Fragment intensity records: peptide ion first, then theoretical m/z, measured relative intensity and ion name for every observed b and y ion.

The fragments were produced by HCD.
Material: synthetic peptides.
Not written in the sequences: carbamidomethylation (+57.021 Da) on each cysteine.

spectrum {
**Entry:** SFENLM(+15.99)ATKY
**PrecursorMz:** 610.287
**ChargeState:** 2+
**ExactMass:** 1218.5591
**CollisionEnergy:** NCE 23
MZ	height	label
182.0812	37	y1
235.1077	75	b2
310.1761	52	y2
364.1503	23	b3
371.6938	1	y6^2+
411.2238	19	y3
428.7153	1	y7^2+
478.1932	11	b4
482.2609	29	y4
493.2366	15	y8^2+
519.7499	26	b9^2+
566.7708	15	y9^2+
591.2773	20	b5
629.2963	40	y5
738.3127	15	b6
742.3804	19	y6
809.3498	10	b7
856.4233	49	y7
910.3975	34	b8
985.4659	100	y8
1038.4924	14	b9
1132.5343	1	y9
}

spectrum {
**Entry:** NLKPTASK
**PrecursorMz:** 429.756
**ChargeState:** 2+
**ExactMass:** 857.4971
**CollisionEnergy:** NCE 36
MZ	height	label
147.1128	20	y1
228.1343	9	b2
234.1448	26	y2
305.1819	24	y3
313.1870	1	b6^2+
316.1923	4	y6^2+
356.2292	1	b3
406.2296	20	y4
503.2824	100	y5
554.3297	1	b5
625.3668	3	b6
631.3774	37	y6
712.3988	1	b7
744.4614	5	y7
}

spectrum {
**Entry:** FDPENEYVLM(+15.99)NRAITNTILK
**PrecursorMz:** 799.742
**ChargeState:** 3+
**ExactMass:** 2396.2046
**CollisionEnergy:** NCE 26
MZ	height	label
147.1128	9	y1
260.1969	11	y2
263.1026	30	b2
489.1980	4	b4
572.3458	5	y10^2+
603.2409	5	b5
645.8635	12	y11^2+
689.4192	3	y6
702.4056	29	y12^2+
732.2835	12	b6
751.9398	30	y13^2+
802.5033	2	y7
833.4714	57	y14^2+
897.9927	24	y15^2+
955.0142	82	y16^2+
1019.5355	35	y17^2+
1068.0619	100	y18^2+
1125.5753	9	y19^2+
1126.0568	8	b19^2+
}